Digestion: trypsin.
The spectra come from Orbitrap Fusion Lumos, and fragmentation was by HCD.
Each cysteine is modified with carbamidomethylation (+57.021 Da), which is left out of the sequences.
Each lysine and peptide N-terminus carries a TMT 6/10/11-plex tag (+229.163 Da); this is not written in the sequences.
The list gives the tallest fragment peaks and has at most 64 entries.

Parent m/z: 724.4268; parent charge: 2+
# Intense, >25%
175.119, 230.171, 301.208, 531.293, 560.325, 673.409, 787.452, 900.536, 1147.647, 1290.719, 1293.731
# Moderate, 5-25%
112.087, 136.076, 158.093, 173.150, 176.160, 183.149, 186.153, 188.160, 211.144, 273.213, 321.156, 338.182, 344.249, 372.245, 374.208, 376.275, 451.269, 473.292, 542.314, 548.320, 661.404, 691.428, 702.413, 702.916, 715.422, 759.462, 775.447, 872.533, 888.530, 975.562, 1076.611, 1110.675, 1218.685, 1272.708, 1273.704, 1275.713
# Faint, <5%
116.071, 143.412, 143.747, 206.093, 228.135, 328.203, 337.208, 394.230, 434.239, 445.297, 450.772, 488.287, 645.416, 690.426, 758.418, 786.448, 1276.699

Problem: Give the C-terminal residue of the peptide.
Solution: R, that is, arginine.

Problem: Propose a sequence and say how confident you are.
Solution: AATSLNLPLYR
Confidence in the match: 0.99

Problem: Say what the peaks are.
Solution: [(175.119, "y1"), (338.182, "y2"), (451.269, "y3"), (548.320, "y4"), (661.404, "y5"), (775.447, "y6"), (888.530, "y7"), (975.562, "y8"), (488.287, "y8++"), (1076.611, "y9"), (1147.647, "y10"), (301.208, "b1"), (372.245, "b2"), (473.292, "b3"), (560.325, "b4"), (673.409, "b5"), (787.452, "b6"), (900.536, "b7"), (1110.675, "b9"), (158.093, "y1-NH3"), (321.156, "y2-NH3"), (434.239, "y3-NH3"), (531.293, "y4-NH3"), (758.418, "y6-NH3"), (542.314, "b4-H2O"), (273.213, "a1"), (344.249, "a2"), (445.297, "a3"), (645.416, "a5"), (759.462, "a6"), (872.533, "a7"), (715.422, "parent-H2O++"), (183.149, "internal-LP-CO"), (211.144, "internal-LP"), (228.135, "internal-LN"), (374.208, "internal-PLY"), (112.087, "imm. R-NH3"), (136.076, "imm. Y"), (230.171, "whole tag")]

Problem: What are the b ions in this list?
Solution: b1, b2, b3, b4, b5, b6, b7 and b9.